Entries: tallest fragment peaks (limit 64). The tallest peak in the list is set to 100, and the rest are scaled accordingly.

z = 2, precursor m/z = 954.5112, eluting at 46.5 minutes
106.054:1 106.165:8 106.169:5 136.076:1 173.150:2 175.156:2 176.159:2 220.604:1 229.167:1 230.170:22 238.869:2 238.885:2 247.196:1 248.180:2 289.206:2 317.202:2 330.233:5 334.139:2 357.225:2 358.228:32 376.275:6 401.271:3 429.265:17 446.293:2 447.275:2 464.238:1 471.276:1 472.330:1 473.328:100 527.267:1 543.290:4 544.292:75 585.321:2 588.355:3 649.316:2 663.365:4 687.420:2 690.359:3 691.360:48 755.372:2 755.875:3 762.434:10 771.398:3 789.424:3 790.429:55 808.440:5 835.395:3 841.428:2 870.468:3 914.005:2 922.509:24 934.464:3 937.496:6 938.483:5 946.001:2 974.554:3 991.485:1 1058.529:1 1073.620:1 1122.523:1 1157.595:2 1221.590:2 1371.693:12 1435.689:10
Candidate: (tmt)-SM(ox)ANWVGMVVDPK(tmt) - 99%
Modified residues: a TMT 6/10/11-plex tag on the N-terminus, oxidation on M2 and a TMT 6/10/11-plex tag on K13 | Chemical formula: C79[13C]8H140N18[15N]2O23S2 | Theoretical neutral mass: 1907.0051 Da | Intensity explained: 40% | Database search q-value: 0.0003 | Neutral mass: 1907.008 Da | Order not shown by the fragments: A3-N4
Peak identities:
106.054 1 ?
106.165 8 ?
106.169 5 ?
136.076 1 ?
173.150 2 ?
175.156 2 ?
176.159 2 ?
220.604 1 ?
229.167 1 ?
230.170 22 tag ion
238.869 2 ?
238.885 2 ?
247.196 1 ?
248.180 2 ?
289.206 2 a(1)
317.202 2 b(1)
330.233 5 ?
334.139 2 ?
357.225 2 ?
358.228 32 ?
376.275 6 y(1)
401.271 3 ?
429.265 17 ?
446.293 2 ?
447.275 2 ?
464.238 1 b(2)
471.276 1 b(3)-CH4SO
472.330 1 ?
473.328 100 y(2)
527.267 1 ?
543.290 4 ?
544.292 75 ?
585.321 2 b(4)-CH4SO
588.355 3 y(3)
649.316 2 b(4)
663.365 4 ?
687.420 2 y(4)
690.359 3 ?
691.360 48 ?
755.372 2 ?
755.875 3 ?
762.434 10 ?
771.398 3 b(5)-CH4SO
789.424 3 ?
790.429 55 ?
808.440 5 ?
835.395 3 b(5)
841.428 2 ?
870.468 3 b(6)-CH4SO
914.005 2 ?
922.509 24 prec-CH4SO(2+)
934.464 3 b(6)
937.496 6 ?
938.483 5 ?
946.001 2 prec-NH3(2+)
974.554 3 y(7)
991.485 1 b(7)
1058.529 1 b(8)-CH4SO
1073.620 1 y(8)
1122.523 1 b(8)
1157.595 2 b(9)-CH4SO
1221.590 2 b(9)
1371.693 12 b(11)-CH4SO
1435.689 10 b(11)

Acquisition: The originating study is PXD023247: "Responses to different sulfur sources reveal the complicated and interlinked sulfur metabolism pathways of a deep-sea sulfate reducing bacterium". The sample originates from Oceanidesulfovibrio marinus. The sample: run type: fraction series; strain: CS1; material: cells. Digestion of the proteins employed trypsin. The peptide ions were fragmented by HCD; the mass spectrometer was Q Exactive Plus.